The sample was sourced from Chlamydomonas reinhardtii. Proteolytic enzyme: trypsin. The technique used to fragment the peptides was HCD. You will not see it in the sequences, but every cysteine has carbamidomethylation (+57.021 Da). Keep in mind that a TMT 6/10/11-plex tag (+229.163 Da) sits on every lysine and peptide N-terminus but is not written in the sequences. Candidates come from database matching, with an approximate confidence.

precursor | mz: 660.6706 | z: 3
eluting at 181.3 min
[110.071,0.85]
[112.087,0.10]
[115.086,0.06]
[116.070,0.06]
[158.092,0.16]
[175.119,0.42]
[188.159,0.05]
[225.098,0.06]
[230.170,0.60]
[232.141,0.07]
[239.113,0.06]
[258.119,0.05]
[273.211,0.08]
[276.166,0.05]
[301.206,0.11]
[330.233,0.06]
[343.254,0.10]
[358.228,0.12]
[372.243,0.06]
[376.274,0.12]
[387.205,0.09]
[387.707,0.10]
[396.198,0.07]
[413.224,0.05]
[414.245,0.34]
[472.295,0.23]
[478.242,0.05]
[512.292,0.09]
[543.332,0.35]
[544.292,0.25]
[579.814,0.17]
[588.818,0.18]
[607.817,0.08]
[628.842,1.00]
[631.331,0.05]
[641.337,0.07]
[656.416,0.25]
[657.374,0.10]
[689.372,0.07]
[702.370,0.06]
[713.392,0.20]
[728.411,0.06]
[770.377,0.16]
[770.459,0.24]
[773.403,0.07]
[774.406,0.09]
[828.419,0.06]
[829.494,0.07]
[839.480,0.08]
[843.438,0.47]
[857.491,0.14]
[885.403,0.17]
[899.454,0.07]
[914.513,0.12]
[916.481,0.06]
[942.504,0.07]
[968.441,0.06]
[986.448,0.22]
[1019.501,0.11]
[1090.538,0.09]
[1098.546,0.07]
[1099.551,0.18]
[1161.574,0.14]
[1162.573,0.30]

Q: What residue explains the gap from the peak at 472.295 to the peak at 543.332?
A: Peak-to-peak difference 71.037; matches alanine (A), residue mass 71.037.

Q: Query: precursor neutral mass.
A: With 1.00728 as the proton mass, (m/z − 1.00728) × 3 = 1978.990 Da.

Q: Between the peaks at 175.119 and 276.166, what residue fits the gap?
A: A residue mass of 101.048, that of threonine (T), matches the observed gap of 101.047.

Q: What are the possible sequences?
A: IEALNSHTDEEVHTR
Confidence in the match: 0.99

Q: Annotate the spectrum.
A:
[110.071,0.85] [imm H]
[112.087,0.10] [imm R-NH3]
[115.086,0.06] [?]
[116.070,0.06] [?]
[158.092,0.16] [y1-NH3]
[175.119,0.42] [y1]
[188.159,0.05] [?]
[225.098,0.06] [?]
[230.170,0.60] [cleaved tag]
[232.141,0.07] [?]
[239.113,0.06] [?]
[258.119,0.05] [?]
[273.211,0.08] [?]
[276.166,0.05] [y2]
[301.206,0.11] [?]
[330.233,0.06] [?]
[343.254,0.10] [b1]
[358.228,0.12] [?]
[372.243,0.06] [?]
[376.274,0.12] [?]
[387.205,0.09] [?]
[387.707,0.10] [?]
[396.198,0.07] [y3-NH3]
[413.224,0.05] [y3]
[414.245,0.34] [?]
[472.295,0.23] [b2]
[478.242,0.05] [?]
[512.292,0.09] [y4]
[543.332,0.35] [b3]
[544.292,0.25] [?]
[579.814,0.17] [?]
[588.818,0.18] [?]
[607.817,0.08] [?]
[628.842,1.00] [?]
[631.331,0.05] [?]
[641.337,0.07] [y5]
[656.416,0.25] [b4]
[657.374,0.10] [?]
[689.372,0.07] [?]
[702.370,0.06] [?]
[713.392,0.20] [?]
[728.411,0.06] [?]
[770.377,0.16] [y6]
[770.459,0.24] [b5]
[773.403,0.07] [?]
[774.406,0.09] [?]
[828.419,0.06] [?]
[829.494,0.07] [a6]
[839.480,0.08] [b6-H2O]
[843.438,0.47] [?]
[857.491,0.14] [b6]
[885.403,0.17] [y7]
[899.454,0.07] [?]
[914.513,0.12] [?]
[916.481,0.06] [?]
[942.504,0.07] [?]
[968.441,0.06] [y8-H2O]
[986.448,0.22] [y8]
[1019.501,0.11] [?]
[1090.538,0.09] [?]
[1098.546,0.07] [?]
[1099.551,0.18] [?]
[1161.574,0.14] [?]
[1162.573,0.30] [?]

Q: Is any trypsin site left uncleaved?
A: No missed cleavages.

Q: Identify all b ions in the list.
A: b1, b2, b3, b4, b5 and b6.

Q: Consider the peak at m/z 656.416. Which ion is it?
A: m/z 656.416 = b4; the first 4 residues (IEAL), charge 1+.

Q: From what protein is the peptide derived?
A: Importin subunit alpha (CHLRE_02g094350v5, A0A2K3E1G3), residues 694 to 708.